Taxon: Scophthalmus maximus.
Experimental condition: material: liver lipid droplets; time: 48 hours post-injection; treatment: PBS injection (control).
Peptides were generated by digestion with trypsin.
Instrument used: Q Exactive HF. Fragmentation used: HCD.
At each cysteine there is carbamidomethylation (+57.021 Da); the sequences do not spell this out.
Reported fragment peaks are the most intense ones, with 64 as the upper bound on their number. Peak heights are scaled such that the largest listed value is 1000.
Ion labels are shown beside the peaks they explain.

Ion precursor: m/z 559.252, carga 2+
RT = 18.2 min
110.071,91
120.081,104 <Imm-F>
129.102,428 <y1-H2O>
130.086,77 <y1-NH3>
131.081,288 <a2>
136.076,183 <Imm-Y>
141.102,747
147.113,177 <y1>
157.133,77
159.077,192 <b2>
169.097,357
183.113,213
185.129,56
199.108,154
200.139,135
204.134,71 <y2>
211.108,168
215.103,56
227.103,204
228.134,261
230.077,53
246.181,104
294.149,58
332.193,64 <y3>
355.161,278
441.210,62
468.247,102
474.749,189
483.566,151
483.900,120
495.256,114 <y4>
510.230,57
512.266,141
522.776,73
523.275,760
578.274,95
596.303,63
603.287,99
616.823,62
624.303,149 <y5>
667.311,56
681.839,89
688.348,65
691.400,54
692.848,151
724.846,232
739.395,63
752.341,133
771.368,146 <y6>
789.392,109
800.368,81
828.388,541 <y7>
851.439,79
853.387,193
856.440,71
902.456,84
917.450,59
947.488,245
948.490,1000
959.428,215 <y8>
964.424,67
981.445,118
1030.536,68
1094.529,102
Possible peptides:
* SAMGFEYQGK (prob. 99%)
Modified residues: none | Molecular formula: C49H72N12O16S | Theoretical neutral mass: 1116.4910 Da | Precursor neutral mass: 1116.489 Da
Further peaks fit a co-eluting peptide: INPEQLQTSSHFM[Oxidation]K, 3+, precursor 559.28. Ions: b2 228.134, y2 294.149, y4 578.274, y6 752.341, y7 853.387, y8 981.445, y9 1094.529